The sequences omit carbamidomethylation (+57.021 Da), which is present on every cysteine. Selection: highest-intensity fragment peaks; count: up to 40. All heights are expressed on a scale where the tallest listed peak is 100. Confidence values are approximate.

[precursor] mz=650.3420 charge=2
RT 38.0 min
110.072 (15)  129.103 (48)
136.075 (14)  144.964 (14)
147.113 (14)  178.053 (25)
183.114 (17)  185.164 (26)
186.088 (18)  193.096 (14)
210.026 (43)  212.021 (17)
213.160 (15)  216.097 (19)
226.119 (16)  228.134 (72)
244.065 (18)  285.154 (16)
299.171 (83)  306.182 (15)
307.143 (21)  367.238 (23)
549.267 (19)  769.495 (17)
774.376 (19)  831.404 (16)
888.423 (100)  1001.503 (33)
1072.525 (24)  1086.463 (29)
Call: INALGGPQEICK
Match probability: 0.50
Alternatives: INALGGPQELCK - 0.50
Matched peaks (best match):
129.103  y1-H2O
147.113  y1
186.088  NA internal
226.119  PQ internal
228.134  b2
299.171  b3
307.143  y2
549.267  y4
774.376  y6
831.404  y7
888.423  y8
1001.503  y9
1072.525  y10

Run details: Peptides were produced with trypsin as the protease. Fragment spectra were generated by HCD and measured on Q Exactive.